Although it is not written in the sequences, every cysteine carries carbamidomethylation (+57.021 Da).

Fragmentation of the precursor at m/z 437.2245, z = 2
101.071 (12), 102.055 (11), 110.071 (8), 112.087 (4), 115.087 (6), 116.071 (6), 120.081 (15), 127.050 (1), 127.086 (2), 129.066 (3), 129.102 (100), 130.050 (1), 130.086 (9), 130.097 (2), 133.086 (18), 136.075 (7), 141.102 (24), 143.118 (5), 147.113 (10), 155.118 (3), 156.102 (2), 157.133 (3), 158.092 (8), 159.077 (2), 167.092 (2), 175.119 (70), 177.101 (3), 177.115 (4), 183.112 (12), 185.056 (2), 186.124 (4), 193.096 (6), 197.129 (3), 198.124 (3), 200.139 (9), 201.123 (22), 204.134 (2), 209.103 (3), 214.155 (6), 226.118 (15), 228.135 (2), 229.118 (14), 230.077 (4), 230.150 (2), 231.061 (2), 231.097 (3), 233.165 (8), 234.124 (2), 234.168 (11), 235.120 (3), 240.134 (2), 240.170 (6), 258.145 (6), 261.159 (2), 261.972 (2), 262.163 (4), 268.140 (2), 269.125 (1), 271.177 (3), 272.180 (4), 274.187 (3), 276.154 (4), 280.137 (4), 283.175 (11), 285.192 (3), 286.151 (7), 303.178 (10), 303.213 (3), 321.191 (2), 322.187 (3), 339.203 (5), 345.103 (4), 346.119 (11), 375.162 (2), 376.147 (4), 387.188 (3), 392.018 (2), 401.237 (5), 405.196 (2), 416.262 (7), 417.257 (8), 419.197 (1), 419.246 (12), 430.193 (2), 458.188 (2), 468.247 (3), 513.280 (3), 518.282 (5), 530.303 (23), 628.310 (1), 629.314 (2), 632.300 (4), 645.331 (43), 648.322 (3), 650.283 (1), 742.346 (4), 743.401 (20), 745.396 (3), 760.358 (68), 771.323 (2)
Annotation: y1 +R 175.119 | y2 +Q 303.178 | y3 +L 416.262 | y4 +N 530.303 | y5 +D 645.331 | y6 +D 760.358 | b2 +ID 229.118 | b4 +DN 458.188 | y1-NH3 158.092 | y2-NH3 286.151 | y4-NH3 513.280 | y5-NH3 628.310 | y6-H2O 742.346 | a2 201.123 | a4 430.193 | internal-DDN 345.103 | imm(Q) 101.071 | imm(R-NH3) 112.087
Interpretation: IDDNLQR (confidence 99%)
Molecular formula: C35H60N12O14; Calculated mass: 872.4352 Da; Mass error: -0.9 ppm; Share of listed intensity explained: 37%; Protein match: Desmoglein-1 (DSG1, Q02413); Location: 467-473; Organism: Homo sapiens

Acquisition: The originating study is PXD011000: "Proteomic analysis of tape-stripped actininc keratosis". Source organism: Homo sapiens. Enzyme: trypsin. Mass spectrometer: Q Exactive. Fragmentation method: HCD.